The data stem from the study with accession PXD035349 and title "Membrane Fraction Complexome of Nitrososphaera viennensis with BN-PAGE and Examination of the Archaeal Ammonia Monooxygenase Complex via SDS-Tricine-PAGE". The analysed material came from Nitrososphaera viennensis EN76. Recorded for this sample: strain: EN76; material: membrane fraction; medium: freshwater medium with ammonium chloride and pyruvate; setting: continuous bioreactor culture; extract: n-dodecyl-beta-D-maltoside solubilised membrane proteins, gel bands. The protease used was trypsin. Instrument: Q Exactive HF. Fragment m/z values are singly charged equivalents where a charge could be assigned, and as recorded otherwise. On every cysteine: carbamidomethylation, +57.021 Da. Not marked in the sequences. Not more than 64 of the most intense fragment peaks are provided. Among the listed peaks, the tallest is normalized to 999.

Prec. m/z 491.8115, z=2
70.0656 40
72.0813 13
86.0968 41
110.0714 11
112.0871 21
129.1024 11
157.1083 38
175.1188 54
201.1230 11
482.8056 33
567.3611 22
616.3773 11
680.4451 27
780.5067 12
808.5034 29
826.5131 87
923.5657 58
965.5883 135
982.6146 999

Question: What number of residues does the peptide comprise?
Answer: A total of 8 residues.

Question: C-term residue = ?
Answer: Arginine, symbol R.

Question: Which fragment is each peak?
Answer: 175.1188 -> y(1) +R, 616.3773 -> y(5), 826.5131 -> y(7) +PL, 567.3611 -> b(5), 680.4451 -> b(6) +L, 808.5034 -> b(7) +Q, 157.1083 -> y(1)-H2O, 780.5067 -> a(7), 482.8056 -> precursor-H2O^2+, 982.6146 -> precursor, 70.0656 -> immonium P, 86.0968 -> immonium L/I, 112.0871 -> immonium R-NH3

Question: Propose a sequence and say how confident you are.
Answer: RPLSILQR
Est. probability: 0.99

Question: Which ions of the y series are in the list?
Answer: y1, y5 and y7.

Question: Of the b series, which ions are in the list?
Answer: b5, b6 and b7.

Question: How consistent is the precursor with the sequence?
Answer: Referenced to the computed m/z of 491.8115, the error is +0.1 ppm.

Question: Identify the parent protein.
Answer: Putative snRNP Sm-like protein (NVIE_004300, A0A060HGZ8), residues 11 to 18.